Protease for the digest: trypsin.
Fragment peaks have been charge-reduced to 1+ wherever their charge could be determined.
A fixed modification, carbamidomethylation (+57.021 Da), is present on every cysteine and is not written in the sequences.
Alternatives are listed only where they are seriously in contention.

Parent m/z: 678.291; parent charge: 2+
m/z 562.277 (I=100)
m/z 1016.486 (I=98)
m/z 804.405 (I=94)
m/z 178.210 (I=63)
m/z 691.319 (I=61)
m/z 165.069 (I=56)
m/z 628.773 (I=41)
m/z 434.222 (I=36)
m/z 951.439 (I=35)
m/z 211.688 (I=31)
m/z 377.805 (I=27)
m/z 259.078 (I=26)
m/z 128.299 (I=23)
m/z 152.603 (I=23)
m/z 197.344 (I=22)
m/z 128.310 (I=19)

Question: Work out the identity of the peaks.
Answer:
- 434.222: y3 +MQR
- 562.277: y4 +Q
- 691.319: y5 +E
- 804.405: y6 +L
- 951.439: y7 +M(+15.99)
- 1016.486: y8-64
- 259.078: b2-17

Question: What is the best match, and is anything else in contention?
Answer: M(+15.99)QEM(+15.99)LEQMQR
Chance of being right: 99%
Runners-up: none in contention

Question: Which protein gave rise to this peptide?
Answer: Septin (LOC118274565, A0A9R0EP33, Spodoptera frugiperda), residues 360 to 369; the same sequence is also encoded elsewhere (other genes: 2).

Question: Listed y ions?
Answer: y3, y4, y5, y6 and y7.